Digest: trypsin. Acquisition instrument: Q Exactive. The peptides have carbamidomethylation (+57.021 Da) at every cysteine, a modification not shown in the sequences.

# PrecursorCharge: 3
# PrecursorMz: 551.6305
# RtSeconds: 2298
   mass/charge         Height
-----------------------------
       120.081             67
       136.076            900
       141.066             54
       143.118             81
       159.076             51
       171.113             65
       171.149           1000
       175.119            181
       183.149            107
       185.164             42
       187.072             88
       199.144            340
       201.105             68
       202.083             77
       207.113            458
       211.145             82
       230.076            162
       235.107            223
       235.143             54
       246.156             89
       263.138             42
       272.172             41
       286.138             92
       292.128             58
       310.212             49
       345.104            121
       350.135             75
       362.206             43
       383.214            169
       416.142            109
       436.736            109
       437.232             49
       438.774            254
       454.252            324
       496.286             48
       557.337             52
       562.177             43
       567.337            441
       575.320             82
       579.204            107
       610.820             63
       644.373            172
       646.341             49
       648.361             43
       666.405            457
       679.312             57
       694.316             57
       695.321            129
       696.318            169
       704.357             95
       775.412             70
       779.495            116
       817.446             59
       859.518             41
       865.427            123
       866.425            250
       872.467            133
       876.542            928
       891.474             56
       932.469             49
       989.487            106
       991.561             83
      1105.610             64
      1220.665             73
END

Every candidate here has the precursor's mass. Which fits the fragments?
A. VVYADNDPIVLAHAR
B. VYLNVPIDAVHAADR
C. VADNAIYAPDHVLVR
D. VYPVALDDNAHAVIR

A

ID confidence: almost certain
Ion assignments: 136.076 = imm. Y, 159.076 = internal AD-CO, 171.149 = a2, 175.119 = y1, 183.149 = internal PI-CO, 187.072 = internal AD, 199.144 = b2, 202.083 = internal DN-CO, 207.113 = internal YA-CO, 211.145 = internal PI, 230.076 = internal DN, 235.107 = internal YA, 235.143 = internal VY-CO, 246.156 = y2, 263.138 = internal VY, 310.212 = internal PIV, 345.104 = internal DND, 350.135 = internal YAD, 362.206 = b3, 383.214 = y3, 416.142 = internal ADND, 438.774 = y8^2+, 454.252 = y4, 496.286 = y9^2+, 567.337 = y5, 610.820 = y11^2+, 646.341 = y12^2+, 666.405 = y6, 704.357 = b13^2+, 779.495 = y7, 859.518 = y8-NH3, 876.542 = y8, 991.561 = y9, 1105.610 = y10